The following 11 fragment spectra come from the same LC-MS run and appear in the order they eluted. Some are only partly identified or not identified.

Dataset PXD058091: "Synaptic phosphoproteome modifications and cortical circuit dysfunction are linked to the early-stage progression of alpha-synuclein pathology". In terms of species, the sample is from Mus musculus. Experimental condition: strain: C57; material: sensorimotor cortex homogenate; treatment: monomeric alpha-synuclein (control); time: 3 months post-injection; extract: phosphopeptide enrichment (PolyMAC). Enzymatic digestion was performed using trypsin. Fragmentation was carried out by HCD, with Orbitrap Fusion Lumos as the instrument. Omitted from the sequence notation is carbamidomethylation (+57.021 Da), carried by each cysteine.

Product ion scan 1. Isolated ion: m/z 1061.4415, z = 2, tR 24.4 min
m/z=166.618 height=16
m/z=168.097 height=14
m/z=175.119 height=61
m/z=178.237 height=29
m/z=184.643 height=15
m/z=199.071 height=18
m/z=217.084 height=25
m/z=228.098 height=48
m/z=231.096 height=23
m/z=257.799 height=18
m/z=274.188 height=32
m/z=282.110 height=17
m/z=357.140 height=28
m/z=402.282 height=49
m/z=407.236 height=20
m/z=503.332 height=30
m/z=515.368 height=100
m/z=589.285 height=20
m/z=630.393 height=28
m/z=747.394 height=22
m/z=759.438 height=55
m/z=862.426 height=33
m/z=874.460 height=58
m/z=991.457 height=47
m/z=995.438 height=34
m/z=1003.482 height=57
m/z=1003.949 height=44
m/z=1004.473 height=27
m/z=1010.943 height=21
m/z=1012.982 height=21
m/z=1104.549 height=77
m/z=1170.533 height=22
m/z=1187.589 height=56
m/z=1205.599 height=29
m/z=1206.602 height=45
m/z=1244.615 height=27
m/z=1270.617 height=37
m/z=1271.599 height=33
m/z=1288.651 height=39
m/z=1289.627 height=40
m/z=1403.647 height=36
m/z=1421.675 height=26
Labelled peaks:
y1 175.119
int(ES-H2O) 199.071
int(ES) 217.084
b3-H2O 228.098
int(TE) 231.096
y2 274.188
b4-H2O 357.140
y3 402.282
y4 515.368
y5 630.393
y6 759.438
y7 874.460
y9 1104.549
y10-H3PO4 1187.589
y11-H3PO4 1288.651
Leading candidate: GSTESCNTT[Phospho]TEDEDLKVR [uncertain, 45%]; else GSTESCNT[Phospho]TTEDEDLKVR [outside chance, 20%]; else GSTES[Phospho]CNTTTEDEDLKVR [outside chance, 15%]; else GST[Phospho]ESCNTTTEDEDLKVR [outside chance, 10%]

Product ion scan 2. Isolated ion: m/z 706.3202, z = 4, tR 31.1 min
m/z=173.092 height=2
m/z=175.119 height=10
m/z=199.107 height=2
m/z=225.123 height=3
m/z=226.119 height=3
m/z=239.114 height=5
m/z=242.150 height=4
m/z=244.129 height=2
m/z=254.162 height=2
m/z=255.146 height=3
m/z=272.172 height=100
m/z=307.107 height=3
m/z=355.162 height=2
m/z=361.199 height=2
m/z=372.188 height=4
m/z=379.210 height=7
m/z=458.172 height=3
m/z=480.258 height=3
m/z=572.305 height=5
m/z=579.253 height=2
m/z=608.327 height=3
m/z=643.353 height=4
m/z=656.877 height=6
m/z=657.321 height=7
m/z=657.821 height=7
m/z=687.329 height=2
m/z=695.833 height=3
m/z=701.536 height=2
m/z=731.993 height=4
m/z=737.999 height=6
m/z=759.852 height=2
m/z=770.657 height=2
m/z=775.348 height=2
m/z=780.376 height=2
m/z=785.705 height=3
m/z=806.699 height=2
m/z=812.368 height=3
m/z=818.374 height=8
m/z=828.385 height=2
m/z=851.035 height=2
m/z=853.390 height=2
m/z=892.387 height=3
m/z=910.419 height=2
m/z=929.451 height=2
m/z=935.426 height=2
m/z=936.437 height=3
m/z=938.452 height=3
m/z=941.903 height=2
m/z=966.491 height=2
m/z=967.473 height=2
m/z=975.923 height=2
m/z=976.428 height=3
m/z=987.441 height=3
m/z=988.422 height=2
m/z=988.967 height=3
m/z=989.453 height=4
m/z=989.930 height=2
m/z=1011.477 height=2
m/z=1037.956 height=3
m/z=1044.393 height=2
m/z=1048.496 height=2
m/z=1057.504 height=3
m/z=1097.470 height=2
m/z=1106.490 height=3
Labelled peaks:
int(AT) 173.092
y1 175.119
b2-NH3 225.123
int(GPA) 226.119
int(HT) 239.114
b2 242.150
int(KD) 244.129
y2-H2O 254.162
y2-NH3 255.146
y2 272.172
b3-H2O 361.199
int(QKD) 372.188
b3 379.210
b4 480.258
y5 643.353
b23^3 851.035
b9 935.426
b18-NH3^2 941.903
Leading candidate: LQHTGPADDGATRS[Phospho]PSIDS[Phospho]IQKDPR [outside chance, 30%]; else LQHTGPADDGATRS[Phospho]PS[Phospho]IDSIQKDPR [outside chance, 30%]; else LQHTGPADDGAT[Phospho]RS[Phospho]PSIDSIQKDPR [outside chance, 15%]; else LQHTGPADDGATRSPS[Phospho]IDS[Phospho]IQKDPR [outside chance, 10%]

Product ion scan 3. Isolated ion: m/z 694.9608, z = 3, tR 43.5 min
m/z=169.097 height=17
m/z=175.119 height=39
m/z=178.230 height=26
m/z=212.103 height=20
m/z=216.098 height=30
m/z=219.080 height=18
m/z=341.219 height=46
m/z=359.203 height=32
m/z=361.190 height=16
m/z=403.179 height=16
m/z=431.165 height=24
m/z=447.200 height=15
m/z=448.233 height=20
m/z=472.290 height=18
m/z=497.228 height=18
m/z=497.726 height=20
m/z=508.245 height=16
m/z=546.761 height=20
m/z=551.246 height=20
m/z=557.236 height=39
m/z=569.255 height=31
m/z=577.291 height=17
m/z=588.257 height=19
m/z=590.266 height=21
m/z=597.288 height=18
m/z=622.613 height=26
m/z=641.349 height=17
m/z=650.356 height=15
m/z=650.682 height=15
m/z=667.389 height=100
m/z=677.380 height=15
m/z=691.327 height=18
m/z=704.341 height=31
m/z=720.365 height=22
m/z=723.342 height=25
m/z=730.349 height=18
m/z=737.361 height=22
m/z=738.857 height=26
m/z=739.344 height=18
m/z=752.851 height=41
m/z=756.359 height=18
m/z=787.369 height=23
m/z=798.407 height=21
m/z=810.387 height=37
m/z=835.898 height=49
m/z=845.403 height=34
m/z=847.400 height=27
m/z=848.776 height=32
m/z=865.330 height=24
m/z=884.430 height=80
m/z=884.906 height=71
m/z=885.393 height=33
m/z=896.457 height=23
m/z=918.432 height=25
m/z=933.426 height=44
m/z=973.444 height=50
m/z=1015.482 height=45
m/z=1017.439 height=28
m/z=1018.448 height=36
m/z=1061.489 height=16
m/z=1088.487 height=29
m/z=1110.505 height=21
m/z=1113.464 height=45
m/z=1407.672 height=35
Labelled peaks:
y1 175.119
y3 359.203
y11-H3PO4^2 508.245
y11^2 557.236
y7 691.327
b7 704.341
y9-H3PO4 847.400
y10-H3PO4 918.432
y11-H3PO4 1015.482
y11 1113.464
Leading candidate: TSSESIVS[Phospho]VPASS[Phospho]TSGSPSR [outside chance, 10%]; else TS[Phospho]SESIVSVPASS[Phospho]TSGSPSR [outside chance, 10%]; else TSSES[Phospho]IVSVPASS[Phospho]TSGSPSR [outside chance, 10%]; else TSSESIVS[Phospho]VPAS[Phospho]STSGSPSR [outside chance, 5%]

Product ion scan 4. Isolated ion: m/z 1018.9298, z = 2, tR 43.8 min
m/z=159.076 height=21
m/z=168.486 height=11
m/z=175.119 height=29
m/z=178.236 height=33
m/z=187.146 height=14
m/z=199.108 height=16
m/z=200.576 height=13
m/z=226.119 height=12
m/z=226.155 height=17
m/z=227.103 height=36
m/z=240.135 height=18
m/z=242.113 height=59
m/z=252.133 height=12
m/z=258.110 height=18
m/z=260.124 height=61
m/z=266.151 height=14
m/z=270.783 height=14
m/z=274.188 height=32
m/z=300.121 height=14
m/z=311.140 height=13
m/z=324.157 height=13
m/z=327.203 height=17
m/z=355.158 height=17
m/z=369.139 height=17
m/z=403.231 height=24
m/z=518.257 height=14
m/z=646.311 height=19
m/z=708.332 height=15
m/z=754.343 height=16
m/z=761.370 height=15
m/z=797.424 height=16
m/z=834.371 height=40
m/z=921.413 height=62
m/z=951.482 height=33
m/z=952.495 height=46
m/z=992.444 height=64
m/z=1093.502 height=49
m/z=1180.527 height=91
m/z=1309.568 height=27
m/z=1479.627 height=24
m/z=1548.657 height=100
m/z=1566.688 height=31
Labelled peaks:
b2 159.076
y1 175.119
b3-H2O 242.113
b3 260.124
y2 274.188
y3 403.231
y4 518.257
y5 646.311
y7 834.371
y8 921.413
y9 992.444
y10 1093.502
y11 1180.527
y12 1309.568
y14-H3PO4 1479.627
y15-H3PO4 1566.688
Leading candidate: SATLSS[Phospho]TESTASGMQDEVR [uncertain, 60%]; else SATLS[Phospho]STESTASGMQDEVR [outside chance, 25%]; else SATLSST[Phospho]ESTASGMQDEVR [outside chance, 15%]

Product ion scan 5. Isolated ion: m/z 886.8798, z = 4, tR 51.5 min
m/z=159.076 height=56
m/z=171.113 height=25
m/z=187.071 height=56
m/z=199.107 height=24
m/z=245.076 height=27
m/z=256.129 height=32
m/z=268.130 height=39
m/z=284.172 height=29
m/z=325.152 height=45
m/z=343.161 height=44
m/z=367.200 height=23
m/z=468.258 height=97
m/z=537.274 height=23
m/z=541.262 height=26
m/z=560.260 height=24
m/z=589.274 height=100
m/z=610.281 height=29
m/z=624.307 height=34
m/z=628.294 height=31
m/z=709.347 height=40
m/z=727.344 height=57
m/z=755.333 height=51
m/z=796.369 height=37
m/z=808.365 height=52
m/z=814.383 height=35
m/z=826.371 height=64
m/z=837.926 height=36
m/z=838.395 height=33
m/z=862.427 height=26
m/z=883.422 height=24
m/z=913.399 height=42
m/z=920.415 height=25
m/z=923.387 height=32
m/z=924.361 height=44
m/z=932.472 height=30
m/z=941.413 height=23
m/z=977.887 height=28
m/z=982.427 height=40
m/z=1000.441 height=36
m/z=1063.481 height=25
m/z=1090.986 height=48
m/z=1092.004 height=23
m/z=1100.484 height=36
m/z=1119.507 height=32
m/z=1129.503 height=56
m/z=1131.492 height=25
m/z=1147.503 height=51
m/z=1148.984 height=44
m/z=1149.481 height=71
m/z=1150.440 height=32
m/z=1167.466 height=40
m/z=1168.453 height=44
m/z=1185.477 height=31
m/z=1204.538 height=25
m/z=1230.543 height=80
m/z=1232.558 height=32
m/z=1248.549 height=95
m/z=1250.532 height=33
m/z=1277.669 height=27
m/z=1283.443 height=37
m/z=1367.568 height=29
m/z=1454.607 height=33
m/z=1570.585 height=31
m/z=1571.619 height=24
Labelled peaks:
a2 159.076
int(TP-CO) 171.113
b2 187.071
int(TP) 199.107
int(DE) 245.076
int(TPG) 256.129
y2 284.172
int(PGTS) 343.161
y4 468.258
y5-H3PO4 537.274
int(PGTSPT) 541.262
y6-H3PO4 624.307
b8 755.333
b9-H2O 808.365
b9 826.371
b10 913.399
y8 924.361
y9-H3PO4 941.413
y18^2 977.887
b11-H2O 982.427
b11 1000.441
a12 1119.507
b12-H2O 1129.503
b12 1147.503
y22^2 1148.984
y22^2 isotope 1149.481
y11-H3PO4 1185.477
b13-H2O 1230.543
b13 1248.549
y11 1283.443
y14 1570.585
Leading candidate: GEGSSSLHASSFTPGTSPTSVSSLDEDSDSS[Phospho]PSHK [favoured, 80%]; else GEGSSSLHASSFTPGTSPTSVSSLDEDSDS[Phospho]SPSHK [outside chance, 5%]

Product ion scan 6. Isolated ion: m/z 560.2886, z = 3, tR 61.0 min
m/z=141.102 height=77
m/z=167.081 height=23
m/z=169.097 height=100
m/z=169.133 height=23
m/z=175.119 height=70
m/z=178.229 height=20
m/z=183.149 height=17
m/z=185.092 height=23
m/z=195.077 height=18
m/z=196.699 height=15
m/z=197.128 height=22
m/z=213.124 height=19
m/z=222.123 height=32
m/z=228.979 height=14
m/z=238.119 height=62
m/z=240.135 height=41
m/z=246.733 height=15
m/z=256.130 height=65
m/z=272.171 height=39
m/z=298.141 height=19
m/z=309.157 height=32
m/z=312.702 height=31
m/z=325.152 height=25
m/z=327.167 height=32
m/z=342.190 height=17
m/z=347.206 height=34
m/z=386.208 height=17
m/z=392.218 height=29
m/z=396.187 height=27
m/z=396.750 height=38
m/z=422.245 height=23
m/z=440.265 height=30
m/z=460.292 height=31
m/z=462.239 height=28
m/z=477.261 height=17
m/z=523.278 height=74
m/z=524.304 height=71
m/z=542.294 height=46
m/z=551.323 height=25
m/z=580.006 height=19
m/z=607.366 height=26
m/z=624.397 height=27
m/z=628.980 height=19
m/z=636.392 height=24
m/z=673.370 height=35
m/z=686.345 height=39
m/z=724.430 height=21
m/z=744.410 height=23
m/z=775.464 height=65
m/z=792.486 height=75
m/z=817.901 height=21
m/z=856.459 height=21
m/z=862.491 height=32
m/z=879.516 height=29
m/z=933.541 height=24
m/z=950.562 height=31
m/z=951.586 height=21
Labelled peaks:
y1 175.119
b6-NH3 607.366
b6 624.397
b8-NH3 775.464
b8 792.486
b9-NH3 862.491
b9 879.516
b10 950.562
Leading candidate: QLVLLGAPSAAT[Phospho]GSSAR [outside chance, 25%]; else QLVLLGAPSAATGS[Phospho]SAR [outside chance, 15%]

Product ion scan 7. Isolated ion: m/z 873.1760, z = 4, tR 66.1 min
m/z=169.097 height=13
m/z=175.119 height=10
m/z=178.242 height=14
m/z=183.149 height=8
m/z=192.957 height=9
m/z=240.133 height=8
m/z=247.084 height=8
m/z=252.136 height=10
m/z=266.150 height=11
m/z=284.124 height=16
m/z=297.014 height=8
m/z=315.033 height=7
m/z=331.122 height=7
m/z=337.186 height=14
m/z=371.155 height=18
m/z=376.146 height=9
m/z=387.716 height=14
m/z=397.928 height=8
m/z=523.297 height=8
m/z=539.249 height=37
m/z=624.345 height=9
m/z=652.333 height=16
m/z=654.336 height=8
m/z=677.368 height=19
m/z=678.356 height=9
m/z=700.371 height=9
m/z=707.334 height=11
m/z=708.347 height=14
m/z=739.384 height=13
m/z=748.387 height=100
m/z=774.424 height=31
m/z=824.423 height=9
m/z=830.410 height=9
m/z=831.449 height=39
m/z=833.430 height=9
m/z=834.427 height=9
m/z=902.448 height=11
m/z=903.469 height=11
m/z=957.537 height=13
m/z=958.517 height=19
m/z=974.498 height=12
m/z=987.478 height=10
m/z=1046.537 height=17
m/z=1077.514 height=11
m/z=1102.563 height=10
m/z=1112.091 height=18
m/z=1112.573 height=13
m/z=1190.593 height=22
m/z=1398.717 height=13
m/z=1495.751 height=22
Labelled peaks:
int(PA) 169.097
y1 175.119
int(PAA) 240.133
int(PPG) 252.136
int(PPA) 266.150
int(PAD) 284.124
int(PPAA) 337.186
int(PADS) 371.155
y8^2 387.716
y5 523.297
int(PPAASD) 539.249
y7 677.368
y17-H2O^2 739.384
y17^2 748.387
y8 774.424
y9 831.449
y12 1046.537
b11-H3PO4 1077.514
b12-H3PO4 1190.593
y16 1398.717
y17 1495.751
Leading candidate: EQVVT[Phospho]PPAASDIPADSPAPAPPGPTGSAGPPGPPGPR [uncertain, 45%]; else EQVVTPPAASDIPADS[Phospho]PAPAPPGPTGSAGPPGPPGPR [outside chance, 25%]; else EQVVTPPAAS[Phospho]DIPADSPAPAPPGPTGSAGPPGPPGPR [outside chance, 15%]

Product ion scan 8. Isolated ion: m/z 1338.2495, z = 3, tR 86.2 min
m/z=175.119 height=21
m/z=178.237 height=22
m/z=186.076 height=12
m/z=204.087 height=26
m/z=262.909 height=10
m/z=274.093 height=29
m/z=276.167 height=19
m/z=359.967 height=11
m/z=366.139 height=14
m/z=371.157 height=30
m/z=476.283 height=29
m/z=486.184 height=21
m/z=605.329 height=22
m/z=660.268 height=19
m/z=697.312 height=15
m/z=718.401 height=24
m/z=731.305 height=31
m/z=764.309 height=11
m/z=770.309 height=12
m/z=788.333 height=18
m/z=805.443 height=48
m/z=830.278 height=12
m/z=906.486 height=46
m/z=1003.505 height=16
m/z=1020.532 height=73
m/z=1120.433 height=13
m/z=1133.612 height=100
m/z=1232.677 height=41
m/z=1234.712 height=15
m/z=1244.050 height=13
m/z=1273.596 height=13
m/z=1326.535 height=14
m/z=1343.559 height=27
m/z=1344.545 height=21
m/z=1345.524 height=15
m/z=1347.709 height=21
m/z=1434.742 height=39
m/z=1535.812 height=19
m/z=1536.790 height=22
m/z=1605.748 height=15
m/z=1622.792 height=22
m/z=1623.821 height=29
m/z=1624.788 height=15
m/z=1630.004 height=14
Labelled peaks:
y1 175.119
y2 276.167
int(PSAD) 371.157
y4 476.283
int(PSADD) 486.184
y5 605.329
b6-H3PO4 660.268
y6 718.401
b7-H3PO4 731.305
b8-H3PO4 788.333
y7 805.443
y8 906.486
y9-NH3 1003.505
y9 1020.532
y10 1133.612
y11 1232.677
b13-H3PO4 1343.559
y12 1347.709
y13 1434.742
Leading candidate: KS[Phospho]MSEDAGPQESNPSADDFTSESTSDVLNTSLETVTR [uncertain, 50%]; else KSMS[Phospho]EDAGPQESNPSADDFTSESTSDVLNTSLETVTR [uncertain, 45%]

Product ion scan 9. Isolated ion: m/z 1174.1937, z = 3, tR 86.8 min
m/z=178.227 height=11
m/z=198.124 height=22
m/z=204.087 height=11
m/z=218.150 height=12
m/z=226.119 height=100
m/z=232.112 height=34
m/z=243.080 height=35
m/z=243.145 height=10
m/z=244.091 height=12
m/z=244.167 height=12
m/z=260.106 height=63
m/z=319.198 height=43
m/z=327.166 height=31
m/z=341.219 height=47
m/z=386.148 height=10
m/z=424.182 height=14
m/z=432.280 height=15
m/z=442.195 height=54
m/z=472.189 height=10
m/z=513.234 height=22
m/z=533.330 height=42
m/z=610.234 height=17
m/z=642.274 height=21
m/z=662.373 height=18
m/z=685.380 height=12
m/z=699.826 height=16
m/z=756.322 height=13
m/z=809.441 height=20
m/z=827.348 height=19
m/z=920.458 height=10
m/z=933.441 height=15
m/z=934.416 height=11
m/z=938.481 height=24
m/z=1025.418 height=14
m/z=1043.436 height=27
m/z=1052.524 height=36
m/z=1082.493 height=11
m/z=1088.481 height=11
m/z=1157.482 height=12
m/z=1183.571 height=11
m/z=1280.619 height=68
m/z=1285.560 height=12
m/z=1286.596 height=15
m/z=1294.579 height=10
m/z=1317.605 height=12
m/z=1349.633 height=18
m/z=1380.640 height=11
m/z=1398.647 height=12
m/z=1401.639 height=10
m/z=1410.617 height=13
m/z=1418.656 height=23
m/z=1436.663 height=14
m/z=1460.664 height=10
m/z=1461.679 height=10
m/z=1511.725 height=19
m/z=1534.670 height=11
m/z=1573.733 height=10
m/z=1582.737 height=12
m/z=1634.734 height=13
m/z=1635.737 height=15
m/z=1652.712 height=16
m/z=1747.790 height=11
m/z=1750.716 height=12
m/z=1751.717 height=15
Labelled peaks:
y2 218.150
a2 232.112
b2 260.106
y3 319.198
int(PQT) 327.166
int(CPQ) 386.148
y4 432.280
int(PQTD) 442.195
int(PMNE) 472.189
int(PQTDA) 513.234
y5 533.330
int(PQTDAE) 642.274
y6 662.373
y7 809.441
y8 938.481
y9 1052.524
y10 1183.571
y11 1280.619
y12-H3PO4 1349.633
y25-H2O^2 1401.639
y25^2 1410.617
y13-H3PO4 1436.663
y13 1534.670
y15 1750.716
y15 isotope 1751.717
Leading candidate: VCPQTDAENATDNKLISESS[Phospho]PMNEFETLTAK [probable, 90%]; else VCPQTDAENATDNKLISES[Phospho]SPMNEFETLTAK [outside chance, 5%]

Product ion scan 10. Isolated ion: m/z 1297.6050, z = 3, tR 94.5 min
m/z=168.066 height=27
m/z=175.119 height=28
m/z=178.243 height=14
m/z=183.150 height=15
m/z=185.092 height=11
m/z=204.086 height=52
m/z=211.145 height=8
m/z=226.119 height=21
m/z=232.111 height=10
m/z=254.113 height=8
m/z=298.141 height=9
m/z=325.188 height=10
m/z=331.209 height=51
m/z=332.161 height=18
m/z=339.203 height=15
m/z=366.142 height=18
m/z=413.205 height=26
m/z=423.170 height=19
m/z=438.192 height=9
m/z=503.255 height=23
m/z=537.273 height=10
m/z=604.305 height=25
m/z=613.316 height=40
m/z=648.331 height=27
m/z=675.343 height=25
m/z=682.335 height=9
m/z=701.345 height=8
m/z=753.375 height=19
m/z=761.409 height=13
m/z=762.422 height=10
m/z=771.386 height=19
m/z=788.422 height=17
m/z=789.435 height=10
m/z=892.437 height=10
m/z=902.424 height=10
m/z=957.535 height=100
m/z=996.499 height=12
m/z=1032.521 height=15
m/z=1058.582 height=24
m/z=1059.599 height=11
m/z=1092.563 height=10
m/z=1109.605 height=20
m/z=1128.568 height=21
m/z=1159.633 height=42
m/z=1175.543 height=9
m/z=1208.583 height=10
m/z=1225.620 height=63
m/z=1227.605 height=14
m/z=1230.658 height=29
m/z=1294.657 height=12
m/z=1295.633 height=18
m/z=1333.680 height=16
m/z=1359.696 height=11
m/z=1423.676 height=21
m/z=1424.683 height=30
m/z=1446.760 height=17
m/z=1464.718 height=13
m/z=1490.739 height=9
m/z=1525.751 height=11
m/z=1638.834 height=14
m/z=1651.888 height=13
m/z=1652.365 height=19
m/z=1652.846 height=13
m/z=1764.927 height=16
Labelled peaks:
y1 175.119
int(PIN) 325.188
y3 331.209
b3 423.170
y5 503.255
y6 604.305
y12^2 613.316
y7 675.343
y8 788.422
y11 1128.568
y12-NH3 1208.583
y12 1225.620
y14-H3PO4 1423.676
y14-H3PO4 isotope 1424.683
Leading candidate: VYCVEGTPINFSTATSLSDLTIES[Phospho]PPNELATGDGVR [favoured, 70%]; else VYCVEGT[Phospho]PINFSTATSLSDLTIESPPNELATGDGVR [outside chance, 10%]

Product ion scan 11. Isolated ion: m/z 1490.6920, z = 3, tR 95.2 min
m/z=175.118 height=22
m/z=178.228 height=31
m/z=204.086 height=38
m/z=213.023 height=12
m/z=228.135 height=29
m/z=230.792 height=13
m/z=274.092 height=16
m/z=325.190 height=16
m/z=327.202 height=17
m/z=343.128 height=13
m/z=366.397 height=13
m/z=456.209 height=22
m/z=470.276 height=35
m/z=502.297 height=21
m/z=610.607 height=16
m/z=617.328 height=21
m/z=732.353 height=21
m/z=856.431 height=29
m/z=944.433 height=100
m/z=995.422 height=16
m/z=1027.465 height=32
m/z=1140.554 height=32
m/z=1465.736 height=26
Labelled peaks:
y1 175.118
b2 228.135
b3 327.202
int(PPFK) 470.276
y4 502.297
y5 617.328
y6 732.353
y8 944.433
y17^2 1027.465
y10-H3PO4 1140.554
Leading candidate: QVVPPFKPNISGEFGLDNFDSQFTNEPVQLT[Phospho]PDDDDIVR [uncertain, 60%]